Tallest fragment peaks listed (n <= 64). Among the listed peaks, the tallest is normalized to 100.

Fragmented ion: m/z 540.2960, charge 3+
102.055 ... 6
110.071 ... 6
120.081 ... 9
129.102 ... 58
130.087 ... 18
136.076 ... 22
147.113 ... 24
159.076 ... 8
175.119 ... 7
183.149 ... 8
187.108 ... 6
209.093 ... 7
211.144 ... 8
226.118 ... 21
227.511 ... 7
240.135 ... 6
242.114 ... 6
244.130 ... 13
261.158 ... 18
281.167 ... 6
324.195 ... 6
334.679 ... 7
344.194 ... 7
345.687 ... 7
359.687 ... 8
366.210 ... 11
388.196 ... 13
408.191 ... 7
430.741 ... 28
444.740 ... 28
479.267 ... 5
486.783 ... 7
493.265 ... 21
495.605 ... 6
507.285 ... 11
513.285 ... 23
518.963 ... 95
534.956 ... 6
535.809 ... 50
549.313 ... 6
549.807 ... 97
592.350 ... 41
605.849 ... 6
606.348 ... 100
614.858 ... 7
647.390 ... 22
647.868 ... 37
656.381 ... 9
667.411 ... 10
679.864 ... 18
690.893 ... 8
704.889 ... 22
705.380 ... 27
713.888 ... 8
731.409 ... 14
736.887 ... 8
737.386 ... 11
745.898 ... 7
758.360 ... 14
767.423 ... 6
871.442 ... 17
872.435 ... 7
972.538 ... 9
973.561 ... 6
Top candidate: FRREEGIPLLM[Oxidation]NK
Est. probability: 0.99
Also possible: nothing close
PTMs: oxidation on M11
Calculated mass: 1617.8661 Da
Precursor mass error: +0.0 ppm
Explained intensity: 55%
Backbone bonds with an ion: 8 of 12
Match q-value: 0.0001
Protein match: Probable 2-methylcitrate dehydratase (PDH1, Q12428)
Position in protein: 461-473
Residues the ladder does not order: F1-E5
Ion assignments: 102.055 -> imm E, 120.081 -> imm F, 129.102 -> y1-H2O, 130.087 -> y1-NH3, 147.113 -> y1, 244.130 -> y2-NH3, 261.158 -> y2, 344.194 -> y3-CH4SO, 359.687 -> b5^2+, 366.210 -> y6^2+, 388.196 -> b6^2+, 408.191 -> y3, 444.740 -> b7^2+, 493.265 -> b8^2+, 518.963 -> p-CH4SO^3+, 549.807 -> b9^2+, 606.348 -> b10^2+, 667.411 -> y6-CH4SO, 679.864 -> b11^2+, 731.409 -> y6, 736.887 -> b12^2+, 737.386 -> b12^2+ isotope, 758.360 -> b6-NH3, 871.442 -> b7-NH3

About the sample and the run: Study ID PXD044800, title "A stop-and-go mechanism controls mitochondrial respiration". Sample species: Saccharomyces cerevisiae. Conditions of this sample: material: mitochondria. Enzyme: trypsin. MS/MS acquired on Orbitrap Exploris 480.